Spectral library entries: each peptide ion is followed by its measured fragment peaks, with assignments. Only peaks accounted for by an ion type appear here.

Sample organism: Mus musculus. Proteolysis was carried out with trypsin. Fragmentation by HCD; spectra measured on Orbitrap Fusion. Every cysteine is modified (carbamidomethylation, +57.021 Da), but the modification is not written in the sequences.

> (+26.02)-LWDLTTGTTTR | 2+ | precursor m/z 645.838
Masse 159.093 Int. 6.5 <immonium W>
Masse 175.119 Int. 13.4 <y1+>
Masse 197.130 Int. 2.5 <int(LT-H2O)>
Masse 215.140 Int. 3.6 <int(LT)>
Masse 259.142 Int. 2.8 <y2-NH3+>
Masse 276.168 Int. 3.2 <y2+>
Masse 298.193 Int. 84.2 <a2+>
Masse 326.187 Int. 25.2 <b2+>
Masse 360.191 Int. 3.5 <y3-NH3+>
Masse 377.215 Int. 3.2 <y3+>
Masse 441.214 Int. 62.5 <b3+>
Masse 478.260 Int. 2.8 <y4+>
Masse 535.286 Int. 16.7 <y5+>
Masse 554.297 Int. 3.1 <b4+>
Masse 618.315 Int. 3.2 <y6-H2O+>
Masse 619.308 Int. 2.8 <y6-NH3+>
Masse 636.332 Int. 30.3 <y6+>
Masse 720.359 Int. 3.4 <y7-NH3+>
Masse 737.380 Int. 51.5 <y7+>
Masse 832.449 Int. 3.3 <y8-H2O+>
Masse 833.438 Int. 3.1 <y8-NH3+>
Masse 850.464 Int. 40.7 <y8+>
Masse 947.478 Int. 8.0 <y9-H2O+>
Masse 948.469 Int. 5.7 <y9-NH3+>
Masse 965.489 Int. 100.0 <y9+>
Masse 1151.575 Int. 2.8 <y10+>
Assignment confidence: 90%

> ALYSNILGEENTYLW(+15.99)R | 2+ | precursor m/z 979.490
Masse 157.133 Int. 15.1 <a2+>
Masse 175.118 Int. 31.8 <y1+>
Masse 185.128 Int. 19.1 <b2+>
Masse 202.084 Int. 15.9 <int(SN)>
Masse 251.105 Int. 9.3 <int(YS)>
Masse 315.167 Int. 12.5 <int(SNI)>
Masse 348.196 Int. 9.4 <b3+>
Masse 359.184 Int. 62.5 <y2-H2O+>
Masse 377.193 Int. 12.6 <y2+>
Masse 429.202 Int. 7.8 <int(LGEE)>
Masse 531.249 Int. 9.7 <b5-H2O+>
Masse 532.248 Int. 16.1 <b5-NH3+>
Masse 549.267 Int. 7.7 <b5+>
Masse 645.325 Int. 8.0 <b6-NH3+>
Masse 653.343 Int. 11.5 <y4+>
Masse 662.353 Int. 11.5 <b6+>
Masse 851.401 Int. 9.0 <y6-NH3+>
Masse 868.432 Int. 18.9 <y6+>
Masse 997.480 Int. 20.2 <y7+>
Masse 1126.526 Int. 16.6 <y8+>
Masse 1165.535 Int. 13.5 <y9-H2O+>
Masse 1183.540 Int. 100.0 <y9+>
Masse 1278.620 Int. 11.5 <y10-H2O+>
Masse 1296.617 Int. 86.2 <y10+>
Masse 1409.725 Int. 20.3 <y11+>
Masse 1523.739 Int. 11.4 <y12+>
Masse 1610.755 Int. 10.9 <y13+>
Assignment confidence: 90%

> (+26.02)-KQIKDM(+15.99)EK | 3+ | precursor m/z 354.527
Masse 102.055 Int. 13.5 <immonium E>
Masse 127.123 Int. 14.5 <a1+>
Masse 129.102 Int. 100.0 <y1-H2O+>
Masse 130.086 Int. 21.1 <y1-NH3+>
Masse 147.112 Int. 19.8 <y1+>
Masse 155.118 Int. 20.3 <b1+>
Masse 258.145 Int. 20.4 <y2-H2O+>
Masse 266.151 Int. 54.2 <b2-NH3+>
Masse 276.158 Int. 8.8 <y2+>
Masse 283.177 Int. 15.9 <b2+>
Masse 311.684 Int. 11.3 <b5-NH3++>
Masse 359.193 Int. 6.9 <y3-CH4SO+>
Masse 379.235 Int. 25.7 <b3-NH3+>
Masse 396.262 Int. 9.6 <b3+>
Masse 423.196 Int. 6.6 <y3+>
Masse 474.219 Int. 14.7 <y4-CH4SO+>
Assignment confidence: 85%